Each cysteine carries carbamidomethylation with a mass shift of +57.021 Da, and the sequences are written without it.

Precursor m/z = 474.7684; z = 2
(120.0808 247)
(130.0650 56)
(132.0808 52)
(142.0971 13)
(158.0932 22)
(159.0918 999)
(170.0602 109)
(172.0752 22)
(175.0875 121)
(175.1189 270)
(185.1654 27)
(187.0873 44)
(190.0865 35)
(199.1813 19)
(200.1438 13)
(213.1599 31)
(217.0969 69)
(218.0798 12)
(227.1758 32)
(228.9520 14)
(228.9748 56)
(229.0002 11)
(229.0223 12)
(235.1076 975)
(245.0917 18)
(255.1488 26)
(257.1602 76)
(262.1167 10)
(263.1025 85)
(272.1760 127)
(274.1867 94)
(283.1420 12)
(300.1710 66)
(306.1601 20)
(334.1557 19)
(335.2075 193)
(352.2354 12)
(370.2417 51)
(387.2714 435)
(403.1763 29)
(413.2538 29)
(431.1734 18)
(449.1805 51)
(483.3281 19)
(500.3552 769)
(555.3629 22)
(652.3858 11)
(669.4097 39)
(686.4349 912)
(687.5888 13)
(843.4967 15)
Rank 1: DFWILVR
Probability: 0.98
Chemical formula: C47H69N11O10; Explained intensity: 88%; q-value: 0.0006; Precursor neutral mass: 947.522 Da; Residues whose order the peaks leave open: D1-F2
Interpreted peaks: imm F at 120.08 | y_1-NH3 at 158.09 | imm W at 159.09 | y_1 at 175.12 | internal-LV-CO at 185.17 | internal-IL-CO at 199.18 | internal-LV at 213.16 | internal-IL at 227.18 | a_2 at 235.11 | b_2-H2O at 245.09 | y_2-NH3 at 257.16 | b_2 at 263.10 | internal-WI-CO at 272.18 | y_2 at 274.19 | internal-WI at 300.17 | internal-FW-CO at 306.16 | internal-FW at 334.16 | y_5-NH3++ at 335.21 | y_3-NH3 at 370.24 | y_3 at 387.27 | internal-WIL at 413.25 | b_3-H2O at 431.17 | b_3 at 449.18 | y_4-NH3 at 483.33 | y_4 at 500.36 | y_5-NH3 at 669.41 | y_5 at 686.43

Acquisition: Digestion of the proteins employed trypsin. Fragmentation: HCD; instrument: Orbitrap Exploris 480.